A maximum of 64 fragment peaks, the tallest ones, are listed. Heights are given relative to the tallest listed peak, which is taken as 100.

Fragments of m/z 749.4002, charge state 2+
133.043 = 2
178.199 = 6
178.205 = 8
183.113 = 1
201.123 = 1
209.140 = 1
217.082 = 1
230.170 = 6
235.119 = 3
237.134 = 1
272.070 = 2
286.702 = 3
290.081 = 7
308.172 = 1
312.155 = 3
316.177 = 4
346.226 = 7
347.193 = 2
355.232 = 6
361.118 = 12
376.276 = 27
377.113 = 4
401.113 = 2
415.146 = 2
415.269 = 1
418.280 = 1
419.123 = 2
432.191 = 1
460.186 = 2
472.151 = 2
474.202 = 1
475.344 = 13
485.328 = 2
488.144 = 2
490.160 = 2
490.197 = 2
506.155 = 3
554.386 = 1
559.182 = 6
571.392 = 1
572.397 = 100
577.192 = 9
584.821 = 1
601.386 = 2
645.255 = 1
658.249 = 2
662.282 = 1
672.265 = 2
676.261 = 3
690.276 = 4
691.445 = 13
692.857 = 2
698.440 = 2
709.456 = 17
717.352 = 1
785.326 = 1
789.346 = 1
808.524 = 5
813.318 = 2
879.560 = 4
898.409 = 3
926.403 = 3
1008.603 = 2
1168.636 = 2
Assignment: ISEC[+57.0215]EAVHPVK[+229.1629], probability 0.99
Formula: C62[13C]4H109N16[15N]O20S
Precursor mass error: -0.1 ppm
Bonds covered: 10 of 10
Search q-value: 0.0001
Protein match: Malonyl-CoA decarboxylase, mitochondrial (Mlycd, Q99J39)
Residues: 211-221
Protein's organism: Mus musculus
Neutral mass: 1496.786 Da
Peak identities: y1+ +K[+229.1629] = 376.276, y2+ +V = 475.344, y3+ +P = 572.397, y4+ +H = 709.456, y5+ +V = 808.524, y6+ +A = 879.560, y7+ +E = 1008.603, y8+ +C[+57.0215] = 1168.636, y8++ = 584.821, y10++ +SE = 692.857, b2+ +IS = 201.123, b4+ +EC[+57.0215] = 490.197, b6+ +EA = 690.276, b7+ +V = 789.346, b8+ +H = 926.403, y3-H2O+ = 554.386, y4-H2O+ = 691.445, b2-H2O+ = 183.113, b3-H2O+ = 312.155, b6-H2O+ = 672.265, a6+ = 662.282, a8+ = 898.409, internal VH-CO = 209.140, internal SE = 217.082, internal HP = 235.119, internal VH = 237.134, internal EC[+57.0215]-H2O = 272.070, internal EC[+57.0215] = 290.081, internal AVH = 308.172, internal C[+57.0215]EA = 361.118, internal SEC[+57.0215] = 377.113, internal EC[+57.0215]E-H2O = 401.113, internal EC[+57.0215]E = 419.123, internal C[+57.0215]EAV = 460.186, internal EC[+57.0215]EA = 490.160, internal SEC[+57.0215]E = 506.155, immonium C(cam) = 133.043, whole tag = 230.170

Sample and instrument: Sample origin: Mus musculus. The sample: run type: fraction series; material: liver; genotype: Hlcs floxed; time: 24 h fasted; tmt mix: eGFP-injected control and iCre-injected Hlcs liver knockout; fraction: 8. Digestion was done with trypsin. The spectra come from Orbitrap Fusion Lumos, and fragmentation was by HCD.